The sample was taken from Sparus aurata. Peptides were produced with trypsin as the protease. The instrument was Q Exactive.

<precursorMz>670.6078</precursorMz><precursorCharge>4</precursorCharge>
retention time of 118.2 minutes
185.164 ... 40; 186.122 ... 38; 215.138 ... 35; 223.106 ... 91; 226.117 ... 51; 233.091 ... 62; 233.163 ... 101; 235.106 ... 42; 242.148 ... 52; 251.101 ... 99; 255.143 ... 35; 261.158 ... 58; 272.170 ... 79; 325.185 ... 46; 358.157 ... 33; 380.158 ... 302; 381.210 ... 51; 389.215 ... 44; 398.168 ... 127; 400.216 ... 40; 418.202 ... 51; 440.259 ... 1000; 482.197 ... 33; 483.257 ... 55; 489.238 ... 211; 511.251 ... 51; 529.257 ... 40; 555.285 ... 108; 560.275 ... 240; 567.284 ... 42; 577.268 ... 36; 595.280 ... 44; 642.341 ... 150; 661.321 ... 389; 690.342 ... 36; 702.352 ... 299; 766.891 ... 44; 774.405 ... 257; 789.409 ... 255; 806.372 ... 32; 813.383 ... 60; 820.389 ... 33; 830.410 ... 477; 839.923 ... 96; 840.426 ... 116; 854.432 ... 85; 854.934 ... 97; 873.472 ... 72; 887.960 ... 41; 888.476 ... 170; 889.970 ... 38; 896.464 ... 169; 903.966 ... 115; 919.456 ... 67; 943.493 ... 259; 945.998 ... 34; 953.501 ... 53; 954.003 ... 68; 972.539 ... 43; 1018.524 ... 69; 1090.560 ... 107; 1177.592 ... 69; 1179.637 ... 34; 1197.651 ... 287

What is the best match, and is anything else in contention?
VGKDELFVLEQSHPQVVLTAANER
Match confidence: 0.99
Competing matches: none

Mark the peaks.
661.321: y6, 1197.651: y11, 774.405: y7, 789.409: b7, 560.275: y5, 489.238: y4, 888.476: b8, 896.464: y16^2+, 642.341: b6, 840.426: y15^2+ isotope, 903.966: b16^2+, 854.934: b15^2+ isotope, 839.923: y15^2+, 854.432: b15^2+, 873.472: y8, 954.003: b17^2+ isotope, 953.501: b17^2+, 418.202: y3, 511.251: b5-18, 325.185: int PQV, 766.891: y14-17^2+, 972.539: y9, 887.960: y16-17^2+, 400.216: b4, 529.257: b5, 1179.637: y11-18, 945.998: y17^2+, 358.157: int DEL, 482.197: int EQSH